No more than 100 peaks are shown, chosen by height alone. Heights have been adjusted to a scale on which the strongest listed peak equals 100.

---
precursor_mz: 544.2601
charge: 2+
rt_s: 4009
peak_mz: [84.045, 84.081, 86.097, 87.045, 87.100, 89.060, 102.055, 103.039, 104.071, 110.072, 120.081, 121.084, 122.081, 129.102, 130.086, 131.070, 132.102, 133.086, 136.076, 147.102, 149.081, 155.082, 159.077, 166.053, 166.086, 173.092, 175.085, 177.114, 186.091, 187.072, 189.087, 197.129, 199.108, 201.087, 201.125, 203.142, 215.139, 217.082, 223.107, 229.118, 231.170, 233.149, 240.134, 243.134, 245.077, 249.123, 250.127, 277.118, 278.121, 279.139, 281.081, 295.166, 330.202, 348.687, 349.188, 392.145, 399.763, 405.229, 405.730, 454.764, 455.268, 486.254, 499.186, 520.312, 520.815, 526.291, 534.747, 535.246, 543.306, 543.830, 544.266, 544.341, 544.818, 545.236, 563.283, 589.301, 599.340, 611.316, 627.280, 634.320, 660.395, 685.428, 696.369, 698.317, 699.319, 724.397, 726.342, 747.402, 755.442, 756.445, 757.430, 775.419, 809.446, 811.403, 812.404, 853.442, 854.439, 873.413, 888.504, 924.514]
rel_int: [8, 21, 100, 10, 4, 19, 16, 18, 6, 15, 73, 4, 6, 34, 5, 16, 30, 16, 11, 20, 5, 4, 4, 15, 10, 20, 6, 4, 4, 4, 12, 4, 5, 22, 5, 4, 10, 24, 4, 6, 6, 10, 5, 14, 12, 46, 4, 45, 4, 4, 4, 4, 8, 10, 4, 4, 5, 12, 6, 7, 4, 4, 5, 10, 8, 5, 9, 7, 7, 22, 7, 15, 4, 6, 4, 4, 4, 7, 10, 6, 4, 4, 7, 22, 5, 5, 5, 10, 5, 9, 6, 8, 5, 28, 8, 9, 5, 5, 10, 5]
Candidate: FEIAKM(+15.99)EGF
ID confidence: 99%
Molecular formula: C50H74N10O15S; Theoretical neutral mass: 1086.5056 Da; Mass error: +0.1 ppm; Organism: Homo sapiens
Peak labels:
y(1)	166.086
y(2)	223.107
y(4)	499.186
y(5)	627.280
y(6)	698.317
y(7)	811.403
b(2)	277.118
y(5)-CH4SO	563.283
y(6)-CH4SO	634.320
y(7)-CH4SO	747.402
a(2)	249.123
imm(E-H2O)	84.045
imm(K-NH3)	84.081
imm(L/I)	86.097
imm(E)	102.055
imm(F)	120.081
imm(L/I) iso1	87.100
imm(F) iso1	121.084
a(2) iso1	250.127
b(2) iso1	278.121
y(6) iso1	699.319
y(7) iso1	812.404

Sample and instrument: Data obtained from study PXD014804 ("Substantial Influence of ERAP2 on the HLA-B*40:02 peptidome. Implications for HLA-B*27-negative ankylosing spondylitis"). Sample from Homo sapiens. Conditions of this sample: strain: HMy2.C1R transfected with HLA-B*40:02; material: B lymphoblastoid cells; extract: HLA class I-bound peptides (W6/32 immunoaffinity, acid elution). No digest: the peptides were measured without adding a protease. How were the spectra acquired? On Q Exactive, using HCD.